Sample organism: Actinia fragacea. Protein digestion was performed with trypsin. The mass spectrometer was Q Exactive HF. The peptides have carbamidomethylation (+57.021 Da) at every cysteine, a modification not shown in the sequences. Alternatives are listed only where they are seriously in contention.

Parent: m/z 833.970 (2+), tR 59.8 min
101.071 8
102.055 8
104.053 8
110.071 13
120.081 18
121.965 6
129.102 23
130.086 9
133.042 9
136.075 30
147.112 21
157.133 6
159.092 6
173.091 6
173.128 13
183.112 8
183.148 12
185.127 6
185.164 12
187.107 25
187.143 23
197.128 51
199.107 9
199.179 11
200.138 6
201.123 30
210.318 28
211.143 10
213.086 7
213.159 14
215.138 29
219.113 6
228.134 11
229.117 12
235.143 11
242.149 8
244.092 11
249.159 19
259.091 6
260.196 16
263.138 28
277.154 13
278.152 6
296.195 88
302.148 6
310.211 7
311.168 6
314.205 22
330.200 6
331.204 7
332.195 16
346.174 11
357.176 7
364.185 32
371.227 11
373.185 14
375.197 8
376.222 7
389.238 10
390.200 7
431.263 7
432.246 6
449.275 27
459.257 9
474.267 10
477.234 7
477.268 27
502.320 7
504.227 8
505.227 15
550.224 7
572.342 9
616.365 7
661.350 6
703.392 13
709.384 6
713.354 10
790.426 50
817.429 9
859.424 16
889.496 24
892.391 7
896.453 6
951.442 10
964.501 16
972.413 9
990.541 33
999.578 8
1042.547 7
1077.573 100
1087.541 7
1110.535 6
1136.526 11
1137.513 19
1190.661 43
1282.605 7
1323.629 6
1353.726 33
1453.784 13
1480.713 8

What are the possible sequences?
ITVYISTVSSNLELK - 99%

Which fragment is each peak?
147.112  y(1)
260.196  y(2)
389.238  y(3)
502.320  y(4)
616.365  y(5)
703.392  y(6)
790.426  y(7)
889.496  y(8)
990.541  y(9)
1077.573  y(10)
1190.661  y(11)
1353.726  y(12)
215.138  b(2)
314.205  b(3)
477.268  b(4)
129.102  y(1)-H2O
130.086  y(1)-NH3
371.227  y(3)-H2O
197.128  b(2)-H2O
296.195  b(3)-H2O
459.257  b(4)-H2O
572.342  b(5)-H2O
187.143  a(2)
449.275  a(4)
173.128  int(TV-CO)
183.112  int(TV-H2O)
187.107  int(VS)
200.138  int(NL-CO)
201.123  int(TV)
228.134  int(NL)
235.143  int(VY-CO)
249.159  int(YI-CO)
263.138  int(VY)
277.154  int(YI)
346.174  int(TVY-H2O)
357.176  int(NLE)
364.185  int(TVY)
376.222  int(VYI)
102.055  E immonium
136.075  Y immonium

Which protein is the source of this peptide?
SH3 domain-binding glutamic acid-rich-like protein 3 (LOC116303172, A0A6P8IQ09, Actinia tenebrosa), residues 4 to 18.

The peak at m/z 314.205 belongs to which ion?
The peak at m/z 314.205 is b(3): the first 3 residues (ITV), charge 1+.

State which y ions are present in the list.
y1, y2, y3, y4, y5, y6, y7, y8, y9, y10, y11 and y12.